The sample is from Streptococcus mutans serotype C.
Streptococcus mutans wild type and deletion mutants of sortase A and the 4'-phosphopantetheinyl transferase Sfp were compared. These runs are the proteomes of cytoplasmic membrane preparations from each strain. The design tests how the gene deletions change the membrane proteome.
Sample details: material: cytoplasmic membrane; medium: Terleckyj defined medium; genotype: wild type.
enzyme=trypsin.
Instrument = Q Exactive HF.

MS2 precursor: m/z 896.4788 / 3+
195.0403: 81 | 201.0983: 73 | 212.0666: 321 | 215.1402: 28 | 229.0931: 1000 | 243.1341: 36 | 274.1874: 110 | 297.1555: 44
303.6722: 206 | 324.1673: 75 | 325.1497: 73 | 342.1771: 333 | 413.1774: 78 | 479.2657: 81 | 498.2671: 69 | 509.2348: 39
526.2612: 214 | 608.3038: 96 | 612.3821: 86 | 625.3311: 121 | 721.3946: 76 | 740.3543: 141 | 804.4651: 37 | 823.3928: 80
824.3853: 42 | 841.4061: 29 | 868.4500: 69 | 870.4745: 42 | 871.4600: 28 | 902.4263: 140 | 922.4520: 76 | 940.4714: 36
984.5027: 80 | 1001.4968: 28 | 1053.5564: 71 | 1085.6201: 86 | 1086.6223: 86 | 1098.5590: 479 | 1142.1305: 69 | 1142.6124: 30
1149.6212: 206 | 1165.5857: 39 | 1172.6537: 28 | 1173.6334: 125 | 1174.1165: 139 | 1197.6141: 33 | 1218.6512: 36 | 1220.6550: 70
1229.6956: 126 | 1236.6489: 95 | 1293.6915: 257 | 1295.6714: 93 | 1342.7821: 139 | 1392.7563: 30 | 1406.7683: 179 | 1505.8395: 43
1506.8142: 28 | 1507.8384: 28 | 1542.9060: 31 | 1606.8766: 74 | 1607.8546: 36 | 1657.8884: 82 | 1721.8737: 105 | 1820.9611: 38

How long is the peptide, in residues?
The peptide is 25 residues long.

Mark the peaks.
479.27 -> y4; 608.30 -> y5; 721.39 -> y6; 868.45 -> y7; 1149.62 -> y10; 1236.65 -> y11; 1293.69 -> y12; 1406.77 -> y13; 1505.84 -> y14; 1606.88 -> y15; 1820.96 -> y17; 1173.63 -> y22 2+; 229.09 -> b2; 342.18 -> b3; 526.26 -> b5; 804.47 -> y7-CH4SO; 1218.65 -> y11-H2O; 212.07 -> b2-NH3; 324.17 -> b3-H2O; 325.15 -> b3-NH3; 509.23 -> b5-NH3; 201.10 -> a2; 498.27 -> a5; 215.14 -> int. LE-CO; 243.13 -> int. LE; 413.18 -> int. PSNN; 625.33 -> int. PSNNLV

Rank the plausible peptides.
NNIPSNNLVDTVIGSPALFLEGM[Oxidation]KK
Chance of being right: 90%
Probable second peptide in the scan: GYANPQVSGYLGVWVPVGAAADQDVR/3 at m/z 897.12, with 274.19 -> y2; 902.43 -> y9; 1001.50 -> y10; 1098.56 -> y11; 1197.61 -> y12